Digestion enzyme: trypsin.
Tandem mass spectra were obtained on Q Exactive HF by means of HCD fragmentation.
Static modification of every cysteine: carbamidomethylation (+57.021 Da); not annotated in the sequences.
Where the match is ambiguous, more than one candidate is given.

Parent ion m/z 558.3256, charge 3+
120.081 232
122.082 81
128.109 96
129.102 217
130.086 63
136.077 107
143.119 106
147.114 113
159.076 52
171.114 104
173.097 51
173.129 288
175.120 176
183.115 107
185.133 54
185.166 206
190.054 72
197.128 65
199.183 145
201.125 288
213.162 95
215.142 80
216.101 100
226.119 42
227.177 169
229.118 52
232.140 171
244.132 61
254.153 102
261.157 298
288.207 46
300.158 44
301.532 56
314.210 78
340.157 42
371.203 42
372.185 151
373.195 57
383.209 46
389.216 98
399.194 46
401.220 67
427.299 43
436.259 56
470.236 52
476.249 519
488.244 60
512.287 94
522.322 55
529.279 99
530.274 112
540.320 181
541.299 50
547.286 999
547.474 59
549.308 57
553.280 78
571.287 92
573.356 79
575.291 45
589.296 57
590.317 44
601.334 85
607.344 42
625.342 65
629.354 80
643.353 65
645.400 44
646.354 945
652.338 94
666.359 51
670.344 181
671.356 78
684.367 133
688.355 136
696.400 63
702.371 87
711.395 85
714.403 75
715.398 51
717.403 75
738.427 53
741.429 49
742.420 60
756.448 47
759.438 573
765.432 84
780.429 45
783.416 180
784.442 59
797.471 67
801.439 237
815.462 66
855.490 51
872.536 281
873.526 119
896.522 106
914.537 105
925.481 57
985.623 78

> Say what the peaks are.
129.102 is y1-H2O | 130.086 is y1-NH3 | 143.119 is internal VA-CO | 147.114 is y1 | 159.076 is internal AS | 171.114 is internal VA | 173.129 is a2 | 183.115 is b2-H2O | 185.166 is internal LV-CO | 199.183 is internal LL-CO | 201.125 is b2 | 213.162 is internal LV | 216.101 is internal SQ | 227.177 is internal LL | 244.132 is y2-NH3 | 254.153 is b3-H2O | 261.157 is y2 | 314.210 is internal SLL | 371.203 is y3-H2O | 372.185 is y3-NH3 | 389.216 is y3 | 476.249 is y4 | 488.244 is b5 | 529.279 is y5-H2O | 547.286 is y5 | 646.354 is y6 | 670.344 is b7-H2O | 688.355 is b7 | 741.429 is y7-H2O | 742.420 is y7-NH3 | 759.438 is y7 | 801.439 is b8 | 855.490 is y8-NH3 | 896.522 is b9-H2O

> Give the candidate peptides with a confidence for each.
VTASESLLLLVASQNK
ID confidence: 0.99
Competing matches: none in contention